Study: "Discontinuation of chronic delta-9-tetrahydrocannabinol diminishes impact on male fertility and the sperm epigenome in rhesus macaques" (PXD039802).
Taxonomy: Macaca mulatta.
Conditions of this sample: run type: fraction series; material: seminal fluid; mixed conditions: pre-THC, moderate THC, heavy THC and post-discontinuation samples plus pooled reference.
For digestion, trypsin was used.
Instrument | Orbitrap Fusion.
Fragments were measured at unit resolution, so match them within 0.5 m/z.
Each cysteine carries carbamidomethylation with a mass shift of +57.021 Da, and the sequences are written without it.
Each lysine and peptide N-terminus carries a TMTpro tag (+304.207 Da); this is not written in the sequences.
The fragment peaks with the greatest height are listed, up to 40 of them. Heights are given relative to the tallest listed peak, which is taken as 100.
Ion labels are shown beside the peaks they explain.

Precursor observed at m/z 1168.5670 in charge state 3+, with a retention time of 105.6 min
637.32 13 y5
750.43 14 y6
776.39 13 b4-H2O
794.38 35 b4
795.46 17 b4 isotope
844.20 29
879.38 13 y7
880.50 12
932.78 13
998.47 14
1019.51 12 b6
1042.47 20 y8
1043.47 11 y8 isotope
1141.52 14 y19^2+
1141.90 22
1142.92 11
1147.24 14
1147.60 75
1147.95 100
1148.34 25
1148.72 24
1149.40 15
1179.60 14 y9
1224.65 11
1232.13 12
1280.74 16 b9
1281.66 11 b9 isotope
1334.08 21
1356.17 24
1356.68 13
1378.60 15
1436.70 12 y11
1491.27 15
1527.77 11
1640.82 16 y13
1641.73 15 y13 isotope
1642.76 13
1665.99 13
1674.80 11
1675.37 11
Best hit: ESSWPQGFGQLTQLGM[Oxidation]EQHYELGEYIR - very likely
Modifications: oxidation on M16 | Chemical formula: C150[13C]7H232N38[15N]2O49S | Monoisotopic mass: 3502.6788 Da | Intensity explained: 32% | Bonds covered: 11 of 26 | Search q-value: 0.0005 | Neutral mass: 3502.679 Da